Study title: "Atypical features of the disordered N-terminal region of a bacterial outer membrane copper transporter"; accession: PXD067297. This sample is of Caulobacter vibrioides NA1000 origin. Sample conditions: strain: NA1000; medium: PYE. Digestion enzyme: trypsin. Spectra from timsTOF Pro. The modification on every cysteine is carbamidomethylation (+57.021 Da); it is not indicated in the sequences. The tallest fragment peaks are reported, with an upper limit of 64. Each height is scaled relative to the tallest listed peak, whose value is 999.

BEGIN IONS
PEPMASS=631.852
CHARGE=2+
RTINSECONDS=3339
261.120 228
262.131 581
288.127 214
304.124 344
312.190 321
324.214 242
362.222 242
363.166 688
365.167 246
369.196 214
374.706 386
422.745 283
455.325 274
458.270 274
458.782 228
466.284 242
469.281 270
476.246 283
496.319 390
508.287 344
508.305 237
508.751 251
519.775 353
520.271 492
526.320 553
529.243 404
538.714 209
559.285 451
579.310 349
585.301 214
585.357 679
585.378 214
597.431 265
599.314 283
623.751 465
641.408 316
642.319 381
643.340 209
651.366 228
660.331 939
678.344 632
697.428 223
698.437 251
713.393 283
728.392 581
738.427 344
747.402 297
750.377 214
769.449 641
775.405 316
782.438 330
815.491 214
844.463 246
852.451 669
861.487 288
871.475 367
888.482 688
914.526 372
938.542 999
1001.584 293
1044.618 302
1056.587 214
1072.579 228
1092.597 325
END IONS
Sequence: SAFGLTTPLLATA
Assignment confidence: 99%
Molecular formula: C58H95N13O18; Calculated mass: 1261.6918 Da; Matched intensity: 27%; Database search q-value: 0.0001; Protein: Tyrosine--tRNA ligase (tyrS, B8GWL9); Protein's organism: Caulobacter vibrioides; Stretches of unproven order: S1-G4, A11-A13
Peak assignments:
| m/z | ion |
|---|---|
| 312.19 | internal TPL |
| 363.17 | b4 |
| 476.25 | b5 |
| 559.29 | b6-H2O |
| 585.36 | y6 |
| 660.33 | b7-H2O |
| 678.34 | b7 |
| 747.40 | a8 |
| 769.45 | y8-H2O |
| 775.41 | b8 |
| 888.48 | b9 |
| 1001.58 | b10 |